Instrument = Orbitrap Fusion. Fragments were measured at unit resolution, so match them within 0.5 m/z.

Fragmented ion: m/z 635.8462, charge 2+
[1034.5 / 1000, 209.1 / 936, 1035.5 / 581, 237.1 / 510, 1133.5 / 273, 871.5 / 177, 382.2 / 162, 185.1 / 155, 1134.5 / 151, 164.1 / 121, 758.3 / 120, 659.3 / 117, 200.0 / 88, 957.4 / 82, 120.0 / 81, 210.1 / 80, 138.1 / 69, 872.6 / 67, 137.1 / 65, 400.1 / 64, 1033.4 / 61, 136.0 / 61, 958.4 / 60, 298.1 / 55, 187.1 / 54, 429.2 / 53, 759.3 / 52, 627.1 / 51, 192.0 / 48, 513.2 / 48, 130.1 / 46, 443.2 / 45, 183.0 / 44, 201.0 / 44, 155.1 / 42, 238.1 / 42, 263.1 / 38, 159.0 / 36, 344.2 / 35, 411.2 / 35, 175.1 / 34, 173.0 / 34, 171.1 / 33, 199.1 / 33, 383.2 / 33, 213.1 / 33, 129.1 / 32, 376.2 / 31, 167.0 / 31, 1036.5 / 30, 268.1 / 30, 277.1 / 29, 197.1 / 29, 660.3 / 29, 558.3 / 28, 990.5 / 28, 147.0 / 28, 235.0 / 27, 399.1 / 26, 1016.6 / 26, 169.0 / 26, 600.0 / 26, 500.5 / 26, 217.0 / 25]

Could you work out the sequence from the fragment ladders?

A precursor at m/z 635.8462 with charge 2+ means a neutral mass of 1269.678 Da.

y fragments, read from the C-terminus, starting with one water and one proton (19.018):
y ion 185.1: +166.1 = an unresolved gap
y ion 429.2: +244.1 = tentatively D + E, or F + P, or L/I + M, or M(+15.99) + P, order unknown
y ion 558.3: +129.1 = E
y ion 659.3: +101.0 = T
y ion 758.3: +99.0 = V
y ion 871.5: +113.2 = L/I
y ion 1034.5: +163.0 = Y
y ion 1133.5: +99.0 = V
Step from the last y ion to MH+: 137.2 = H

b ladder from the N-terminus, baseline proton = 1.007:
b2 237.1: +236.1 = tentatively H + V, order unknown
b3 400.1: +163.0 = Y
b4 513.2: +113.1 = L/I

From these steps alone: HVYLVTE{244.1}{166.1}. L stands for leucine or isoleucine, which have the same mass.

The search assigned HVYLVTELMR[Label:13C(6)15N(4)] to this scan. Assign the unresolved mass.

LM accounts for the 244.1 gap (calc. 244.125).
R[Label:13C(6)15N(4)] accounts for the 166.1 gap (calc. 166.109).
Calculated mass 1269.678 Da; observed 1269.678 Da.

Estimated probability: 0.99
Matched peaks: 1034.5 is y8, 209.1 is a2, 1035.5 is y8 isotope, 237.1 is b2, 1133.5 is y9, 871.5 is y7, 382.2 is b3-H2O, 185.1 is y1, 1134.5 is y9 isotope, 758.3 is y6, 659.3 is y5, 872.6 is y7 isotope, 400.1 is b3, 136.0 is immonium Y, 298.1 is y2-H2O, 429.2 is y3, 759.3 is y6 isotope, 513.2 is b4, 411.2 is y3-H2O, 383.2 is b3-H2O isotope, 167.0 is y1-H2O, 660.3 is y5 isotope, 558.3 is y4, 1016.6 is y8-H2O